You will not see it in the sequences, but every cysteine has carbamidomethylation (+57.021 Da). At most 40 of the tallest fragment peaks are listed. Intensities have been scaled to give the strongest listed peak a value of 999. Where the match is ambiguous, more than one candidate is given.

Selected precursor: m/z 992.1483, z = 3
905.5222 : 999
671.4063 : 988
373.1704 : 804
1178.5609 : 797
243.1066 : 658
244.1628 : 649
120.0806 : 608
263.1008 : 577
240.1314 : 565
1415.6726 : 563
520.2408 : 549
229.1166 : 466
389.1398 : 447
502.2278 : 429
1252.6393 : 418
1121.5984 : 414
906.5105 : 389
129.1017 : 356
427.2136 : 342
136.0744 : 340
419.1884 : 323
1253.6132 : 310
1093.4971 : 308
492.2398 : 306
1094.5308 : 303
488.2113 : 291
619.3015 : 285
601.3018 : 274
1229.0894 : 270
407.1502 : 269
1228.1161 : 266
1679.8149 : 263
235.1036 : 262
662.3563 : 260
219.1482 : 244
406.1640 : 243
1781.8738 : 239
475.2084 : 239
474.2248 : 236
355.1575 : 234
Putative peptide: GSIDFVGINQYTTYYMSEPHPTTKPK
Confidence: high
Other contenders: none
Modified residues: none
Molecular formula: C135H200N32O42S
Matched intensity: 76%
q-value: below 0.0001
Fragment annotation:
  244.1628 y2 +PK
  671.4063 y6
  905.5222 y8 +PH
  1121.5984 y10 +SE
  1252.6393 y11 +M
  1415.6726 y12 +Y
  1679.8149 y14 +TY
  1093.4971 y18++
  1178.5609 y20++ +GI
  1228.1161 y21++ +V
  373.1704 b4
  520.2408 b5 +F
  619.3015 b6 +V
  129.1017 y1-H2O
  240.1314 b3-H2O
  355.1575 b4-H2O
  502.2278 b5-H2O
  601.3018 b6-H2O
  492.2398 a5
  229.1166 int(ID)
  243.1066 int(NQ)
  263.1008 int(DF)
  419.1884 int(DFVG)
  662.3563 int(PHPTTK)
  120.0806 F immonium
  136.0744 Y immonium

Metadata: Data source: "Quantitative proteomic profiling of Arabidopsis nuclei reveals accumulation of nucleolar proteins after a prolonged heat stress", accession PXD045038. Species: Arabidopsis thaliana. Sample conditions: strain: Col-0; material: seedling nuclei; time: 15-day-old seedlings; medium: MS medium with 1% sucrose; extract: nuclear protein extract. The digesting enzyme was trypsin. Measurements were performed with Q Exactive Plus as the instrument.